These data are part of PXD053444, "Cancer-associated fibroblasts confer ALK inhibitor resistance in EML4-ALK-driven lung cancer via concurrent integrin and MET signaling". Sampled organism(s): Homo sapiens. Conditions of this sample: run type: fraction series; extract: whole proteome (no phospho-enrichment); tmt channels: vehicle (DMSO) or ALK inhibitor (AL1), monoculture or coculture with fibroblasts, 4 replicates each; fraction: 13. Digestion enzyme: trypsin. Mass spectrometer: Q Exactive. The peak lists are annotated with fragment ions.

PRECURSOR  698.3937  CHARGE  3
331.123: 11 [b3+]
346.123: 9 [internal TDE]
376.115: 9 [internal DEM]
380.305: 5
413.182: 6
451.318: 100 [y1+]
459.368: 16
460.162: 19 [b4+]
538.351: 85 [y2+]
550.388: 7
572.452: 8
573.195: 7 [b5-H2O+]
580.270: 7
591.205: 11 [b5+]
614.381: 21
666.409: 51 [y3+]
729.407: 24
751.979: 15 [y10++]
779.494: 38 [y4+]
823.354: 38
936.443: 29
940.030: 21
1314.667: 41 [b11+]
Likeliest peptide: NTDEMVELRILLQSK[TMTpro]
Reliability: 0.99
Could also be: -
Monoisotopic mass: 2092.1523 Da | Error: +3.3 ppm | Explained intensity: 69% | Protein match: Heterogeneous nuclear ribonucleoprotein K (HNRNPK, P61978) | Position in protein: 38-52 | Species: Homo sapiens | Neutral mass: 2092.159 Da